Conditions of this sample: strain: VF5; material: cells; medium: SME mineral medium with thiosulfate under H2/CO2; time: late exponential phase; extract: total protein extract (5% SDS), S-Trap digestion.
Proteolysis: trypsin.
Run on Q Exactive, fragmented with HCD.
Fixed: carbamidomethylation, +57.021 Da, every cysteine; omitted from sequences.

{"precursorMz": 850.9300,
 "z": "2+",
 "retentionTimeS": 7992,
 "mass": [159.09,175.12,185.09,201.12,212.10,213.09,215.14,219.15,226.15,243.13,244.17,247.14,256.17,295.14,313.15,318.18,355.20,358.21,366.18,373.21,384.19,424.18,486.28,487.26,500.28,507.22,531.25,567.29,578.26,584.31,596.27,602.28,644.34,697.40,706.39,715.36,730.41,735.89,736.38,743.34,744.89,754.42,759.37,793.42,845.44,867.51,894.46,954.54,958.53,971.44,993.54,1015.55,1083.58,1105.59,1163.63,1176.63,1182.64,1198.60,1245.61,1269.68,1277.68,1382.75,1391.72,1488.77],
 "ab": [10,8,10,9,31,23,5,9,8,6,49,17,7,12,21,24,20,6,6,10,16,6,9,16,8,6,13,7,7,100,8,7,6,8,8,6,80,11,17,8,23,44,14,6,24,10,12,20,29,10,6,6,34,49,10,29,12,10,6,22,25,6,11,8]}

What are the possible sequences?
PDPNTAFIDPFIEPK, 99%

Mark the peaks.
185.09 → a2
212.10 → PN internal
213.09 → b2
215.14 → IE-CO internal
226.15 → y2-H2O
243.13 → IE internal
244.17 → y2
295.14 → PNT-H2O internal
313.15 → PNT internal
355.20 → y3-H2O
358.21 → PFI internal
373.21 → y3
384.19 → PNTA internal
424.18 → b4
487.26 → PFIE internal
507.22 → b5-H2O
531.25 → PNTAF internal
578.26 → b6-H2O
596.27 → b6
644.34 → PNTAFI internal
730.41 → y6
735.89 → y13-H2O++
736.38 → y13-NH3++
743.34 → b7
744.89 → y13++
845.44 → y7
958.53 → y8
971.44 → b9
1105.59 → y9
1176.63 → y10
1277.68 → y11
1391.72 → y12
1488.77 → y13